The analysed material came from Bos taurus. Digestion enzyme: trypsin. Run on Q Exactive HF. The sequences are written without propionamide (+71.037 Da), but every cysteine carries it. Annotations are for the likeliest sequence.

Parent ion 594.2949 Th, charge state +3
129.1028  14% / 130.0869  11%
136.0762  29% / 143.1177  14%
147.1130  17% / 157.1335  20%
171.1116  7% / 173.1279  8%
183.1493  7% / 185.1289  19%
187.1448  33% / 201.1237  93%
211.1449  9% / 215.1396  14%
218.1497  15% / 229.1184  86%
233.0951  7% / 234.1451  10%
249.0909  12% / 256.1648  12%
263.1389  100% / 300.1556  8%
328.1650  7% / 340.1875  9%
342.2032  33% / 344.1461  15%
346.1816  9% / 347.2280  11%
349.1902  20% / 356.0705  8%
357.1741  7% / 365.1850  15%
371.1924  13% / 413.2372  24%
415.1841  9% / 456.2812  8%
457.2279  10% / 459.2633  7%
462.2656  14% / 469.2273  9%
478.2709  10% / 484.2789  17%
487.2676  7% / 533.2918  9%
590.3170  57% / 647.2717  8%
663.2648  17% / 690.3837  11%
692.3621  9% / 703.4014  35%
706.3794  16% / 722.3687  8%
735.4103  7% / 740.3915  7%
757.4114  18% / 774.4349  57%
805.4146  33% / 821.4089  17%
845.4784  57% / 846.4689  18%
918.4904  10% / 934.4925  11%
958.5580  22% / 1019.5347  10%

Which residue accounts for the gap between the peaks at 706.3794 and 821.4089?
With a residue mass of 115.0269, aspartate (D) matches the gap of 115.0295.

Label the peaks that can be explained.
147.1130 [y1 +K] | 218.1497 [y2 +A] | 365.1850 [y3 +M(ox)] | 478.2709 [y4 +I] | 706.3794 [y6 +DL] | 821.4089 [y7 +D] | 934.4925 [y8 +L] | 233.0951 [b2 +MT] | 346.1816 [b3 +L] | 647.2717 [b6 +ADD] | 129.1028 [y1-H2O] | 130.0869 [y1-NH3] | 201.1237 [y2-NH3] | 757.4114 [y7-CH4SO] | 328.1650 [b3-H2O]

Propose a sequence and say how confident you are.
MTLADDVTLDDLIM(ox)AK
Match confidence: 0.95
Likely interfering peptide: DILAAIGADLSK (2+), giving 229.1184 [b2] | 234.1451 [y2] | 342.2032 [b3] | 347.2280 [y3] | 413.2372 [b4] | 484.2789 [b5] | 533.2918 [y5] | 590.3170 [y6] | 703.4014 [y7] | 774.4349 [y8] | 845.4784 [y9] | 958.5580 [y10]